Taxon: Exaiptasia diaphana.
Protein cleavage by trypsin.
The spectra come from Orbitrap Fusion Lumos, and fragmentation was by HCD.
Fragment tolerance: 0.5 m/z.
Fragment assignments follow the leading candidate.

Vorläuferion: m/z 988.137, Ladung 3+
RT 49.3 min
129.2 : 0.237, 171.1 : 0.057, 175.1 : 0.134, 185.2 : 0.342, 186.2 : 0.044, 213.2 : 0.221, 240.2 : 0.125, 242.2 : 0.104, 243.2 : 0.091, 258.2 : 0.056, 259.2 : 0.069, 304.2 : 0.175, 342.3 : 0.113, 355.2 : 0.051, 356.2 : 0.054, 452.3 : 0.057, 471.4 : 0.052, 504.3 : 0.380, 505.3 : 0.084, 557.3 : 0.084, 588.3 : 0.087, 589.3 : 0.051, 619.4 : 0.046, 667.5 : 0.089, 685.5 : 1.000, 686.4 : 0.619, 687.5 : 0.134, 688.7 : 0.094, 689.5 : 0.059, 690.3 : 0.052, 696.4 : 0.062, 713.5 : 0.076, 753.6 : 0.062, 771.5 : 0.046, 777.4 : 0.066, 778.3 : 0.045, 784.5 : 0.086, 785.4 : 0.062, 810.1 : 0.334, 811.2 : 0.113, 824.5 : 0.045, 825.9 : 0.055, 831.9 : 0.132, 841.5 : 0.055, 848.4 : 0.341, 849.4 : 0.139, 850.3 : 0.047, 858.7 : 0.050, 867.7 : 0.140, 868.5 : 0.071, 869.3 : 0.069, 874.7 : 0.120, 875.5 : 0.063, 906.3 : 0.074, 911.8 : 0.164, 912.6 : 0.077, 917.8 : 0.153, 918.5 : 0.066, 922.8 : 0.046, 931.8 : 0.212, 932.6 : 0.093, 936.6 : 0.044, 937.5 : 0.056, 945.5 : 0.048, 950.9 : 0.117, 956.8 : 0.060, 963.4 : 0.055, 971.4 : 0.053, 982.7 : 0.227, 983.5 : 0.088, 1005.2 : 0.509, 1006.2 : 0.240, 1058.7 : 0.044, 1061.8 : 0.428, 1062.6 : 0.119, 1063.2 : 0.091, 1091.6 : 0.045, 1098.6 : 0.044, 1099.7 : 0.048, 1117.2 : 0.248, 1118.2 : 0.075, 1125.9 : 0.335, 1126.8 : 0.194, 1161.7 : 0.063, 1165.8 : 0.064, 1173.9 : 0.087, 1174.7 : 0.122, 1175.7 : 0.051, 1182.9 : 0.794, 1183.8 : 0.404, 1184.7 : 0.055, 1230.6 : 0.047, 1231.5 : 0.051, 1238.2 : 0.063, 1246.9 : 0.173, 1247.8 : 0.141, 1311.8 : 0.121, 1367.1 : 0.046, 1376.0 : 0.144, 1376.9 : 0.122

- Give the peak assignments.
  175.1 (y1 +R), 304.2 (y2 +E), 504.3 (y4 +AE), 619.4 (y5 +D), 777.4 (y7 +SA), 848.4 (y8 +A), 963.4 (y9 +D), 1091.6 (y10 +Q), 753.6 (y13^2+ +ERE), 810.1 (y14^2+ +L), 867.7 (y15^2+ +D), 931.8 (y16^2+ +Q), 1005.2 (y17^2+ +F), 1061.8 (y18^2+ +L), 1125.9 (y19^2+ +Q), 1182.9 (y20^2+ +N), 1246.9 (y21^2+ +K), 874.7 (y22^3+ +E), 1376.0 (y23^2+ +E), 917.8 (y23^3+), 950.9 (y24^3+ +V), 213.2 (b2 +LV), 342.3 (b3 +E), 471.4 (b4 +E), 713.5 (b6 +KN), 841.5 (b7 +Q), 667.5 (b16^3+), 945.5 (y9-18), 696.4 (b6-17), 824.5 (b7-17), 937.5 (b8-17), 185.2 (a2), 505.3 (y4 13C), 849.4 (y8 13C)

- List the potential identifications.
  - LVEEKNQLFQDLEREQDASADAEER - 0.99

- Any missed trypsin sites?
  2 (after K5 and R14).